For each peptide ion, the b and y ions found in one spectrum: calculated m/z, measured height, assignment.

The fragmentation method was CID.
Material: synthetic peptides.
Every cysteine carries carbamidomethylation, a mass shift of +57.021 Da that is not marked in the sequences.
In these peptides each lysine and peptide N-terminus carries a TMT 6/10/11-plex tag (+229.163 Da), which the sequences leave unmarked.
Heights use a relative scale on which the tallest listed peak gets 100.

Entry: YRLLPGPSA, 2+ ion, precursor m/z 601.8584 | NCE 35
BEGIN PEAKS
- 929.577 / 22 "b6"
- 810.483 / 8 "y8"
- 775.503 / 92 "b4"
- 662.419 / 10 "b3"
- 557.335 / 82 "b8++"
- 549.335 / 12 "b2"
- 541.298 / 12 "y6"
- 513.819 / 35 "b7++"
- 465.292 / 25 "b6++"
- 436.781 / 18 "b5++"
- 428.214 / 100 "y5"
- 393.234 / 4 "b1"
- 388.255 / 12 "b4++"
- 331.161 / 16 "y4"
- 274.140 / 39 "y3"
END PEAKS

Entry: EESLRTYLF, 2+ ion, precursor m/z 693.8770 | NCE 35
BEGIN PEAKS
- 1221.668 / 3 "b8"
- 1108.584 / 5 "b7"
- 1028.541 / 24 "y8"
- 899.499 / 31 "y7"
- 844.473 / 3 "b5"
- 812.466 / 6 "y6"
- 699.382 / 3 "y5"
- 688.371 / 2 "b4"
- 611.337 / 100 "b8++"
- 575.287 / 14 "b3"
- 554.795 / 47 "b7++"
- 488.255 / 22 "b2"
- 473.264 / 8 "b6++"
- 442.234 / 2 "y3"
- 422.740 / 23 "b5++"
- 359.213 / 15 "b1"
- 279.170 / 4 "y2"
END PEAKS

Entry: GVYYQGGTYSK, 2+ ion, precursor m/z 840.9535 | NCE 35
BEGIN PEAKS
- 1394.715 / 11 "y10"
- 1305.631 / 25 "b10"
- 1295.647 / 85 "y9"
- 1218.599 / 26 "b9"
- 1132.584 / 92 "y8"
- 1055.536 / 28 "b8"
- 969.520 / 71 "y7"
- 954.488 / 23 "b7"
- 897.467 / 29 "b6"
- 841.462 / 5 "y6"
- 840.445 / 1 "b5"
- 784.440 / 41 "y5"
- 727.419 / 25 "y4"
- 712.387 / 88 "b4"
- 626.371 / 42 "y3"
- 566.795 / 1 "y8++"
- 549.323 / 100 "b3"
- 463.308 / 46 "y2"
- 386.260 / 74 "b2"
- 376.276 / 32 "y1"
- 287.192 / 32 "b1"
END PEAKS

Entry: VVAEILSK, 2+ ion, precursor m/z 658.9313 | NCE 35
BEGIN PEAKS
- 988.624 / 44 "y7"
- 941.587 / 10 "b7"
- 889.556 / 46 "y6"
- 854.555 / 35 "b6"
- 818.518 / 31 "y5"
- 741.471 / 55 "b5"
- 689.476 / 60 "y4"
- 628.387 / 95 "b4"
- 576.392 / 90 "y3"
- 499.344 / 57 "b3"
- 463.308 / 80 "y2"
- 445.281 / 7 "y6++"
- 428.307 / 80 "b2"
- 376.276 / 45 "y1"
- 345.242 / 5 "y4++"
- 329.239 / 100 "b1"
END PEAKS